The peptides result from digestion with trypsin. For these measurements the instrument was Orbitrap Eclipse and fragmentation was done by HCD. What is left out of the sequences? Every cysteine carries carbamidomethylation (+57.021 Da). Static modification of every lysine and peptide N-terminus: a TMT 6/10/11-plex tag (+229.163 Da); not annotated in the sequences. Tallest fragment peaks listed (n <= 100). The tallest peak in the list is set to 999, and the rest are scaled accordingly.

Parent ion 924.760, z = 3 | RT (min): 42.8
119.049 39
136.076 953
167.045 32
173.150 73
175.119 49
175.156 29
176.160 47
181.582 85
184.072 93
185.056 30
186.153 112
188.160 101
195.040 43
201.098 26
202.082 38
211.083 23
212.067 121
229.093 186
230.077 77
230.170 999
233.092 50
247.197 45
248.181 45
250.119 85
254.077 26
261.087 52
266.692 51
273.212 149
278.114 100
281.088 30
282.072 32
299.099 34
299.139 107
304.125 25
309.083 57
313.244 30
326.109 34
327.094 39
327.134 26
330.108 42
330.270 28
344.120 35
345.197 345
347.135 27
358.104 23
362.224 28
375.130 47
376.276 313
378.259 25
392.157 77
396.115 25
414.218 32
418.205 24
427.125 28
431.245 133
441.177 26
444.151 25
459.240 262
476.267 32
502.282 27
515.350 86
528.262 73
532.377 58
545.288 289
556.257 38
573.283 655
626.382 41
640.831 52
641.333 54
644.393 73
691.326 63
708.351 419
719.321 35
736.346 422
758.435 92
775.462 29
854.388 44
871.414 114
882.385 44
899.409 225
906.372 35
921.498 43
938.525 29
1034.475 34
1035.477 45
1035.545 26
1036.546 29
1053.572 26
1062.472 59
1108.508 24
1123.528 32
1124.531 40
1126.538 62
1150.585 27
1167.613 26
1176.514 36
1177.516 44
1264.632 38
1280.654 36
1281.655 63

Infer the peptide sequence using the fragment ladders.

Since the precursor at m/z 924.760 has charge 3+, its neutral mass is 2771.258 Da.

y ladder, read from the C-terminal end, beginning with water plus a proton (19.018):
y1 376.276: +357.258 = K(+229.16)
y2 532.377: +156.101 = R
y4 775.462: +243.085 = a mass that would fit D + Q, or E + N, or G + W
y5 938.525: +163.063 = Y
y? 1280.654: +342.129 = a gap, not read here
Step from the last y ion to MH+: 1491.61 = a gap, not read here

b fragments, read from the N-terminus, starting with one proton (1.007):
b1 345.197: +344.190 = D with the terminal +229.16
b2 459.240: +114.043 = N
b3 573.283: +114.043 = N
b4 736.346: +163.063 = Y
b5 899.409: +163.063 = Y
b6 1062.472: +163.063 = Y
b7 1176.514: +114.042 = N

Across the two ladders, b 1176.514 to the complement of y 1280.654: 316.10 = a gap, not read here

So far the sequence reads DNNYYYN[gap 316.10][gap 342.129]Y[gap 243.085]RK, with masses in place of the unread parts.

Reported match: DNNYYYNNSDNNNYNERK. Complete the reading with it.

NSD accounts for the 316.10 gap (calc. 316.102).
NNN accounts for the 342.129 gap (calc. 342.129).
NE accounts for the 243.085 gap (calc. 243.086).
The peptide's calculated mass is 2771.258 Da.

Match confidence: 99%
Fragment matches: 136.076 Y immonium, 184.072 int(NS-H2O), 201.098 int(NN-CO), 202.082 int(NS), 229.093 int(NN), 230.077 int(DN), 230.170 cleaved tag, 250.119 int(NY-CO), 266.692 y2^2+, 278.114 int(NY), 299.139 int(YY-CO), 327.134 int(YY), 344.120 int(DNN), 345.197 b1, 376.276 y1, 392.157 int(NNY), 431.245 a2, 441.177 int(NYY), 459.240 b2, 515.350 y2-NH3, 532.377 y2, 545.288 a3, 556.257 b3-NH3, 573.283 b3, 640.831 y8^2+, 641.333 y8^2+ isotope, 644.393 y3-NH3, 708.351 a4, 719.321 b4-NH3, 736.346 b4, 758.435 y4-NH3, 775.462 y4, 871.414 a5, 882.385 b5-NH3, 899.409 b5, 921.498 y5-NH3, 938.525 y5, 1034.475 a6, 1035.545 y6-NH3, 1036.546 y6-NH3 isotope, 1062.472 b6, 1176.514 b7, 1177.516 b7 isotope, 1280.654 y8